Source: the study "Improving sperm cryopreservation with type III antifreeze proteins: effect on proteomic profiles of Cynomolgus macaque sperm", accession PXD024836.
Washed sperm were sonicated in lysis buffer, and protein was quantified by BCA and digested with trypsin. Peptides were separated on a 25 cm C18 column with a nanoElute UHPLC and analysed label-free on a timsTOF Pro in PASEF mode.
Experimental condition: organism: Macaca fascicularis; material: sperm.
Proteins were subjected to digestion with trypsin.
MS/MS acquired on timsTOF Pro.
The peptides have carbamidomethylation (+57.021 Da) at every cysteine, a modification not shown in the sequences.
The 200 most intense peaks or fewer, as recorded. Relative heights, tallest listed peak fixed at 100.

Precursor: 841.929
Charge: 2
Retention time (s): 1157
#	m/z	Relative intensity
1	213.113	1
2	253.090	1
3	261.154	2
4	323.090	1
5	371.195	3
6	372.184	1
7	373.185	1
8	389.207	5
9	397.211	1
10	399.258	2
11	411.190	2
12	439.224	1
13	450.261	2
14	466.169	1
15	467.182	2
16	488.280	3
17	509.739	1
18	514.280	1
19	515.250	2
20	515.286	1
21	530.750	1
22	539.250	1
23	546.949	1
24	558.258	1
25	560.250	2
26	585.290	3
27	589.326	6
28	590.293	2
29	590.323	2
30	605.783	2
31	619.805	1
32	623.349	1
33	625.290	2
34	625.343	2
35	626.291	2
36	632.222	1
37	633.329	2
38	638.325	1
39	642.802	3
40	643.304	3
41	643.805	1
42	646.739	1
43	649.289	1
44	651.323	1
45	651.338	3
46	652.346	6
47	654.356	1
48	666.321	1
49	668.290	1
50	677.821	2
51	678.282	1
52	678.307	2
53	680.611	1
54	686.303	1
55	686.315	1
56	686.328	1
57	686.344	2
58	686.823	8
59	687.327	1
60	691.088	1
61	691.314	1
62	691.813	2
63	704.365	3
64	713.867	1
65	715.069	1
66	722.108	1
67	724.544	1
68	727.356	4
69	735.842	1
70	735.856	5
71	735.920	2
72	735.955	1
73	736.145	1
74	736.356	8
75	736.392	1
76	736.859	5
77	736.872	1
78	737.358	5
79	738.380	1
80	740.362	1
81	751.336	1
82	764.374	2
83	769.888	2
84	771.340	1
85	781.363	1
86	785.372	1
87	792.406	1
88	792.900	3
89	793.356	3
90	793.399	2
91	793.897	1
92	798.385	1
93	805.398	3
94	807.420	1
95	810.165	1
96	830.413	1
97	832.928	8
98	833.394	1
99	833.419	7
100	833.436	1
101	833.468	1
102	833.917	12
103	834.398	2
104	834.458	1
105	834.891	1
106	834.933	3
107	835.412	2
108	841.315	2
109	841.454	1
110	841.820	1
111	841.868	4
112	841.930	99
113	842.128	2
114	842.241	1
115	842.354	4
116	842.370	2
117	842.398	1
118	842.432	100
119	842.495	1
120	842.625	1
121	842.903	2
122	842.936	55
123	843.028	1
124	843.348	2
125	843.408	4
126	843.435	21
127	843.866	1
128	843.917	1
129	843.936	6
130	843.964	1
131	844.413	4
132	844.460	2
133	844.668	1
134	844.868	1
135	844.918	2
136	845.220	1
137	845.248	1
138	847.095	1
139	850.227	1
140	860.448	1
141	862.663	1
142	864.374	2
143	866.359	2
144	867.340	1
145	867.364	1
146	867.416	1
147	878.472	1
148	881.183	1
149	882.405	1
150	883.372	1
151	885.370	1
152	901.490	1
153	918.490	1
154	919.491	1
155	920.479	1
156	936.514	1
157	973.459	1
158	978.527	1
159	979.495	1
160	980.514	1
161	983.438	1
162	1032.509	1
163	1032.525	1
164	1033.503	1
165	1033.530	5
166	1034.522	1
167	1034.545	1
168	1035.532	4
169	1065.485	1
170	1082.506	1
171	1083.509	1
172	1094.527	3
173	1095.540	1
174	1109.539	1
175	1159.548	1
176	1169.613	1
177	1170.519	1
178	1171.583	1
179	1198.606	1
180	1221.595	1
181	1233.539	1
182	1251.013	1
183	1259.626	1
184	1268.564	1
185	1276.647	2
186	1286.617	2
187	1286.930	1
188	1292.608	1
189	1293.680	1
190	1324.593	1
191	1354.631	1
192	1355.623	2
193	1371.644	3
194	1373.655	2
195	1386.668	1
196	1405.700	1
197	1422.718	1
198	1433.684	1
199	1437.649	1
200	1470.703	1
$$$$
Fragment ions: 261.154 y2+, 389.207 y3+, 488.280 y4+, 589.326 y5+, 704.365 y6+, 805.398 y7+, 918.490 y8+, 1032.525 y9+, 585.290 y10++, 642.802 y11++, 1371.644 y12+, 686.328 y12++, 1470.703 y13+, 735.856 y13++, 792.406 y14++, 399.258 b4+, 514.280 b5+, 651.338 b6+, 878.472 b8+, 979.495 b9+, 1094.527 b10+, 1422.718 b13+, 372.184 y3-NH3+, 686.344 y6-H2O+, 1354.631 y12-NH3+, 677.821 y12-NH3++, 727.356 y13-NH3++, 633.329 b6-H2O+, 860.448 b8-H2O+, 539.250 b10-NH3++, 1276.647 b12-H2O+, 1405.700 b13-NH3+, 623.349 a6+, 832.928 p-H2O++, 833.419 p-NH3++, 841.930 p++, 515.286 b5+ M+1, 643.304 y11++ M+1, 643.805 y11++ M+2, 833.436 p-H2O++ M+1, 833.917 p-NH3++ M+1, 919.491 y8+ M+1, 1095.540 b10+ M+1, 1355.623 y12-NH3+ M+1
Best hit: VIVSN(+0.98)HNLTDTVQNK
Estimated confidence: 0.99
Molecular formula: C71H119N21O26; Monoisotopic mass: 1681.8635 Da; Intensity explained: 34%; Backbone bonds with an ion: 13 of 14; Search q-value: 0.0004